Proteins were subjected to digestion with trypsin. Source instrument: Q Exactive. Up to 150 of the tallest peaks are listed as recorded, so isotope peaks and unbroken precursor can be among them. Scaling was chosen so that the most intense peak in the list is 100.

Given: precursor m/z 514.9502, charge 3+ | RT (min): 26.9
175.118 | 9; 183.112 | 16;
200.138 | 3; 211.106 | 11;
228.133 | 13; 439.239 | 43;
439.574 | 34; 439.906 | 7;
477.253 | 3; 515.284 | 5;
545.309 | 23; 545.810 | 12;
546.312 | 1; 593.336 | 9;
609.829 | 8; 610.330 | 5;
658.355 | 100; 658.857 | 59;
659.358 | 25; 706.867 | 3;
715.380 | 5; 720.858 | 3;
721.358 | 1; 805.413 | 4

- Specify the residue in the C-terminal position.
  It is arginine (R).

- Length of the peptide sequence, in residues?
  It has 13 residues.

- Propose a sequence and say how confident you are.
  LNPEKRPN[+0.9840]SFLAR
Estimated confidence: 0.95

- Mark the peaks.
  175.12 = y1; 200.14 = a2; 211.11 = b2-NH3; 228.13 = b2; 439.24 = y11(3+); 439.57 = y11(3+) 13C; 439.91 = y11(3+) 13C2; 477.25 = y12(3+); 545.31 = y9(2+); 545.81 = y9(2+) 13C; 546.31 = y9(2+) 13C2; 593.34 = y5; 609.83 = y10(2+); 610.33 = y10(2+) 13C; 658.36 = y11(2+); 658.86 = y11(2+) 13C; 659.36 = y11(2+) 13C2; 706.87 = y12-NH3(2+); 715.38 = y12(2+); 805.41 = y7